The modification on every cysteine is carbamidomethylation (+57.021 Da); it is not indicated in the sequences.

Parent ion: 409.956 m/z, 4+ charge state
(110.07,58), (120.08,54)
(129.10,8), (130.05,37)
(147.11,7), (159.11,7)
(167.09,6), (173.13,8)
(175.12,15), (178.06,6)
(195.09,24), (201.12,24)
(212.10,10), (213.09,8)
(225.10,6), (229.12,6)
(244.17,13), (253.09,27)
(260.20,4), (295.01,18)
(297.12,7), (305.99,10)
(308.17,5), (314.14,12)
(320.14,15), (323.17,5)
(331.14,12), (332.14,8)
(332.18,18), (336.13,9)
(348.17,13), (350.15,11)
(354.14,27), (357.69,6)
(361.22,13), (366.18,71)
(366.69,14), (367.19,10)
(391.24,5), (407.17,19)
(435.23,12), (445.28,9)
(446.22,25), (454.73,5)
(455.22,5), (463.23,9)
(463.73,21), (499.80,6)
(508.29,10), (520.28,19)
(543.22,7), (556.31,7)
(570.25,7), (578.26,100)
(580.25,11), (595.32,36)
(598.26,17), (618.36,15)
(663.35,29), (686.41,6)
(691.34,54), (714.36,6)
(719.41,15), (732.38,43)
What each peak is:
175.12  y1 +R
361.22  y3 +SV
508.29  y4 +F
595.32  y5 +S
732.38  y6 +H
366.69  y6++
435.23  y7++ +H
463.73  y8++ +G
520.28  y9++ +L
253.09  b2 +N(deam)H
354.14  b3 +T
598.26  b5 +PF
348.17  b9+++
455.22  b12+++ +SFS
714.36  y6-H2O
357.69  y6-H2O++
454.73  y8-H2O++
336.13  b3-H2O
580.25  b5-H2O
225.10  a2
308.17  int(LGH)
110.07  imm H
120.08  imm F
Ranked matches:
#1 N(deam)HTPFLGHHSFSVR [very strong]
Modified residues: deamidation on N1 | Molecular formula: C74H105N23O20 | Calculated monoisotopic mass: 1635.7906 Da | Protein match: Epithelial sodium channel subunit delta (SCNN1D, P51172) | Organism: Homo sapiens | Residues whose order the peaks leave open: N1-H2, P4-F5

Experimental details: The sample is from Homo sapiens. The enzyme used for digestion was trypsin. Fragmentation by HCD.